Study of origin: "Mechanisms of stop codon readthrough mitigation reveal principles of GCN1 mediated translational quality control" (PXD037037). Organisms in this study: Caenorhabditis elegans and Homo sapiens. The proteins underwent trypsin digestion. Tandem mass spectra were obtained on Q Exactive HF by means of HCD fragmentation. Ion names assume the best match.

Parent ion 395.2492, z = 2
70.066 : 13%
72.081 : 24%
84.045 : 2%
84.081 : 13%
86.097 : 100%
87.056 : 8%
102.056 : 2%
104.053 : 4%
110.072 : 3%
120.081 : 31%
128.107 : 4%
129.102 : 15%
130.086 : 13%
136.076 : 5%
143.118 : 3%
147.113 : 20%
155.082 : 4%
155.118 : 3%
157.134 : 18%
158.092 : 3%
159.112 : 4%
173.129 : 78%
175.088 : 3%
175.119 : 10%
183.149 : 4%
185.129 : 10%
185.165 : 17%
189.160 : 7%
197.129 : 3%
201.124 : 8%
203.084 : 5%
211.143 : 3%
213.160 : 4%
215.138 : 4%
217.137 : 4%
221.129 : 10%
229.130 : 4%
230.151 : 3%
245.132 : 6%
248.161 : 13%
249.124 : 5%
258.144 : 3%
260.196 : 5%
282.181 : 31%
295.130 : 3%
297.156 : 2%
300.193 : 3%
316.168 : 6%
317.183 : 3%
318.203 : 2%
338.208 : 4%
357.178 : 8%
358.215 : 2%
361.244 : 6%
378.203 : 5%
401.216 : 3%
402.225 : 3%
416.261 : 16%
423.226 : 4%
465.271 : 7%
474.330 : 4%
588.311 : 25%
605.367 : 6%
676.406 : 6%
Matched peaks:
y1 +K: 147.11
y2 +T: 248.16
y3 +L: 361.24
y4 +L: 474.33
y5 +M: 605.37
y6 +A: 676.41
b2 +LA: 185.13
b3 +M: 316.17
y1-H2O: 129.10
y1-NH3: 130.09
y2-H2O: 230.15
a2: 157.13
int MLL: 358.22
imm K-NH3: 84.08
imm L/I: 86.10
imm M: 104.05
Peptide candidates:
- LAMLLTK (prob. 0.98)
Modifications: none; Chemical formula: C36H68N8O9S; Calculated monoisotopic mass: 788.4830 Da; Matched intensity: 37%; Backbone bonds with an ion: 6 of 6; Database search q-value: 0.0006